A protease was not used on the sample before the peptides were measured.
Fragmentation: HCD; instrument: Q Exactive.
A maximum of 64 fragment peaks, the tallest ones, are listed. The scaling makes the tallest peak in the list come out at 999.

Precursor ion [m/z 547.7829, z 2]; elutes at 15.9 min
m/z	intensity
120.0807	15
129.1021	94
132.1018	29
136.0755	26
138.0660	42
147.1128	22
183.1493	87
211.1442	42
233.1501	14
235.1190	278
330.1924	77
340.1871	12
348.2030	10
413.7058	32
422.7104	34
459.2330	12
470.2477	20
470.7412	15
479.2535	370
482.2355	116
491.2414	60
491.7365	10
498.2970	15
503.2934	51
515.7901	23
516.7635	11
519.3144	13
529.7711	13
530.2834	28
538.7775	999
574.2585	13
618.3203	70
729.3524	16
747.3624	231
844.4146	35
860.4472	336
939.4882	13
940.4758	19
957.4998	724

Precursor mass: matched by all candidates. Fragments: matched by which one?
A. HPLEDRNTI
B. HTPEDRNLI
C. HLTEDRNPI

The answer is HPLEDRNTI, option A.

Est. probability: 99%
Interpreted peaks: [(132.1018, "y1"), (183.1493, "PL-28 internal"), (211.1442, "PL internal"), (233.1501, "y2"), (235.1190, "b2"), (330.1924, "b3-18"), (340.1871, "PLE internal"), (348.2030, "b3"), (422.7104, "b7-18(2+)"), (459.2330, "b4-18"), (470.2477, "y8-18(2+)"), (470.7412, "y8-17(2+)"), (479.2535, "y8(2+)"), (482.2355, "b8(2+)"), (503.2934, "y4"), (538.7775, "precursor-18(2+)"), (574.2585, "b5-18"), (618.3203, "y5"), (729.3524, "y6-18"), (747.3624, "y6"), (860.4472, "y7"), (939.4882, "y8-18"), (940.4758, "y8-17"), (957.4998, "y8")]